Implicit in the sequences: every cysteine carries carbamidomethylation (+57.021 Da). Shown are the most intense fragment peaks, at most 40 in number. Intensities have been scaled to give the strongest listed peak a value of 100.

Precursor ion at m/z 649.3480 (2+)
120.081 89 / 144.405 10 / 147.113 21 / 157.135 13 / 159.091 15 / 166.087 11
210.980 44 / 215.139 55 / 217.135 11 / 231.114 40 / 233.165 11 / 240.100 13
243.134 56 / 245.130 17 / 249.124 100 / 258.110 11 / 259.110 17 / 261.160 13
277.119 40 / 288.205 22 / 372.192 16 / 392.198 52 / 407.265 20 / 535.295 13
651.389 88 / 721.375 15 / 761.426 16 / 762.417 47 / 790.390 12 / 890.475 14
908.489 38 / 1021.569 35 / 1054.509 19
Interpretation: EFLEQPFFIK (very strong)
Modifications: none
Elemental formula: C65H92N12O16
Mass error: +4.6 ppm
Matched intensity: 77%
Cleavages seen: 5 of 9
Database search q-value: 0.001
From protein: NorB, nitric-oxide reductase, large subunit (norB, Q576W8)
Location: 114-123
Organism: Brucella abortus
Stretches of unproven order: E1-F2, E4-Q5, P6-F7, F8-I9
Ion assignments: imm. F (120.08), y(1) (147.11), internal LE-CO (215.14), internal PF-CO (217.14), internal FL-CO (233.17), internal EQ-H2O (240.10), internal LE (243.13), internal PF (245.13), a(2) (249.12), internal EQ (258.11), b(2)-H2O (259.11), internal FL (261.16), b(2) (277.12), b(3)-H2O (372.19), internal PFF (392.20), y(3) (407.27), y(5) (651.39), y(6)-NH3 (762.42), y(7)-H2O (890.48), y(7) (908.49), y(8) (1021.57)

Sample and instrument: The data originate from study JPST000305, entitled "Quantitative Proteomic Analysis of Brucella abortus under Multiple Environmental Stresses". Species: Brucella abortus. The sample: strain: 104-M; material: cells. For digestion, trypsin was used. The mass spectrometer used for acquisition was Q Exactive.